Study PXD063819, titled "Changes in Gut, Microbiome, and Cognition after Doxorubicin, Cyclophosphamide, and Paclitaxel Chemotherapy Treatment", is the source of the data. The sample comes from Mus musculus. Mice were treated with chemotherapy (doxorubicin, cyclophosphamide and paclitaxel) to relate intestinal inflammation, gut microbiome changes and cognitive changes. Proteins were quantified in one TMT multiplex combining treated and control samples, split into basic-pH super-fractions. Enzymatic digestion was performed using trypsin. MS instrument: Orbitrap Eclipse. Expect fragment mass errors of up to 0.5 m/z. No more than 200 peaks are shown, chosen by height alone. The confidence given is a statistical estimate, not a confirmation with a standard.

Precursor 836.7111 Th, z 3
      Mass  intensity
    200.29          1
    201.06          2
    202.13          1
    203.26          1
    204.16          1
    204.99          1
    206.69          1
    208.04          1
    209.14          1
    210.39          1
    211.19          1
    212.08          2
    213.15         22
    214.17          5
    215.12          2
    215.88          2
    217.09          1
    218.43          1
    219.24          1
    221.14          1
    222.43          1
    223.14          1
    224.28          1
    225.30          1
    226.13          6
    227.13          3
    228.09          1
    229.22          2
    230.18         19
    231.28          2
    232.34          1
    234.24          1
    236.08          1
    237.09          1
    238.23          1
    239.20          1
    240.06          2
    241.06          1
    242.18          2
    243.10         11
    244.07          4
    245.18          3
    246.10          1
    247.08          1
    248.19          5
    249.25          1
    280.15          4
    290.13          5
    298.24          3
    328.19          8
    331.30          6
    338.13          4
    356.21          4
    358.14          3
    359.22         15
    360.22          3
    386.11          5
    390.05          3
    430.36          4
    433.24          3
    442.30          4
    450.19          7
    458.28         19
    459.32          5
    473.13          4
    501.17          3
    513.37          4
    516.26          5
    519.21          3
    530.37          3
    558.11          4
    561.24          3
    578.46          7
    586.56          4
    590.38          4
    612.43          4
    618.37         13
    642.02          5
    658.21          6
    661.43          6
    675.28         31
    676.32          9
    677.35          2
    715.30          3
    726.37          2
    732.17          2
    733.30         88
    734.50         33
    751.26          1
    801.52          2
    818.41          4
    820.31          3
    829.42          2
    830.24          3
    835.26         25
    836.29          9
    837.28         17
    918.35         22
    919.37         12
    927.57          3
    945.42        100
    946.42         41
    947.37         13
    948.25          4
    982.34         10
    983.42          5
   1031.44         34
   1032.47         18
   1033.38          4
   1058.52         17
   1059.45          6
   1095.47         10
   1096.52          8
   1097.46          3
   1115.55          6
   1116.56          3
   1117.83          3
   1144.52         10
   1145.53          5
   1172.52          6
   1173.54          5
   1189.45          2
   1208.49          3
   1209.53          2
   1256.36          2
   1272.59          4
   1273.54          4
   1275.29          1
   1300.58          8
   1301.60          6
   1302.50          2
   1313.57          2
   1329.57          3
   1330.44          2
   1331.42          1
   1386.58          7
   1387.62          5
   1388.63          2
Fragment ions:
290.13	y2
331.30	a1
359.22	b1
360.22	b1 M+1
430.36	a2
450.19	y3
458.28	b2
459.32	b2 M+1
561.24	y4-NH3
590.38	a3
618.37	b3
658.21	y5-NH3
675.28	y5
676.32	y5 M+1
715.30	b4-H2O
733.30	b4
945.42	b6
946.42	b6 M+1
982.34	y7
983.42	y7 M+1
1058.52	b7
1059.45	b7 M+1
1095.47	y8
1096.52	y8 M+1
1115.55	b8
1116.56	b8 M+1
1144.52	a9
1172.52	b9
1173.54	b9 M+1
1208.49	y9
1209.53	y9 M+1
1300.58	b10
1301.60	b10 M+1
Putative peptide: (tmt)-EVC(cam)DPDIGGQILM(ox)C(cam)PQC(cam)DR - 0.99
PTMs: a TMT 6/10/11-plex tag on the N-terminus, carbamidomethylation on C3, oxidation on M13, carbamidomethylation on C14 and carbamidomethylation on C17
Molecular formula: C98[13C]4H167N28[15N]O36S4
Theoretical neutral mass: 2507.1116 Da
Mass error: -0.0 ppm
Matched intensity: 50%
Bond coverage: 14 of 18
Species: Mus musculus
Measured neutral mass: 2507.111 Da
Order taken from the database: P5-D6, M13-C14, P15-Q16, D18-R19